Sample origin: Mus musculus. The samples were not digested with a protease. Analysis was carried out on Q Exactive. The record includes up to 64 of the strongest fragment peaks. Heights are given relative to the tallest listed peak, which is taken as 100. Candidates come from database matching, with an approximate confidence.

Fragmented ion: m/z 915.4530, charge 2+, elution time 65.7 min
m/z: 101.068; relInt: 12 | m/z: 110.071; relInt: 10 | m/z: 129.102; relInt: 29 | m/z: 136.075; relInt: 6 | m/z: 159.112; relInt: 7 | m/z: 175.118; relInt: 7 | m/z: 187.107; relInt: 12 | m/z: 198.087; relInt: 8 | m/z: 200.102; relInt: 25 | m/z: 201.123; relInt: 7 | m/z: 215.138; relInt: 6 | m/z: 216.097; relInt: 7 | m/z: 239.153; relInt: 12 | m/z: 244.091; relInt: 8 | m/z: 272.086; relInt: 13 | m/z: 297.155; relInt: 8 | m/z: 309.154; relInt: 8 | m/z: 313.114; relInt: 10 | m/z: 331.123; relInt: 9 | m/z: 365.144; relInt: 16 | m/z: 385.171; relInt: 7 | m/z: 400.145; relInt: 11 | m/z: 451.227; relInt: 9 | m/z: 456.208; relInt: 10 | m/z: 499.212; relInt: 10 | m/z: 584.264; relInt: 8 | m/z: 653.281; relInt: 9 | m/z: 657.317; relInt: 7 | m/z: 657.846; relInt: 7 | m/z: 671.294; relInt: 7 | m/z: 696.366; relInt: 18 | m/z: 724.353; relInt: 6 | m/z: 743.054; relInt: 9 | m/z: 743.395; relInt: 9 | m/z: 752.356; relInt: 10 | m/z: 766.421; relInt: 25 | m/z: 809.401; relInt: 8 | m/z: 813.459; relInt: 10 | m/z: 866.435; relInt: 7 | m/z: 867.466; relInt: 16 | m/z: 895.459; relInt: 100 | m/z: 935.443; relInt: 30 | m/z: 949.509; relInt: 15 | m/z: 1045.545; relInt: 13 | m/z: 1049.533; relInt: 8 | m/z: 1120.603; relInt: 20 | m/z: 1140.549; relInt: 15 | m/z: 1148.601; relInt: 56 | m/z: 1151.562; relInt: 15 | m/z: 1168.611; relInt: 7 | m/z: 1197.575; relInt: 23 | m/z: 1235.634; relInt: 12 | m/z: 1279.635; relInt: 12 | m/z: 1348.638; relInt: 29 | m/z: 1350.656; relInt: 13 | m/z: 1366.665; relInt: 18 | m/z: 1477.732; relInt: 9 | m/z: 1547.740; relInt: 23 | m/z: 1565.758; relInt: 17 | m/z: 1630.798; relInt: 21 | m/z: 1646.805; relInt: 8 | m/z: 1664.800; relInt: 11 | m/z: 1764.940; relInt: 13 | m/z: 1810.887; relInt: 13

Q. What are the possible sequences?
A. AQPLRAEEPGVSDQSVF (near certain)

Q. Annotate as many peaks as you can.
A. 200.10 (b(2)), 297.16 (b(3)), 313.11 (internal SDQ-H2O), 331.12 (internal SDQ), 456.21 (internal PGVSD), 584.26 (internal PGVSDQ), 696.37 (internal PLRAEE), 766.42 (b(7)), 867.47 (a(8)), 895.46 (b(8)), 935.44 (y(9)), 1049.53 (b(10)), 1120.60 (a(11)), 1148.60 (b(11)), 1235.63 (b(12)), 1350.66 (b(13)), 1547.74 (b(15)-H2O), 1565.76 (b(15)), 1630.80 (y(15)), 1646.81 (b(16)-H2O)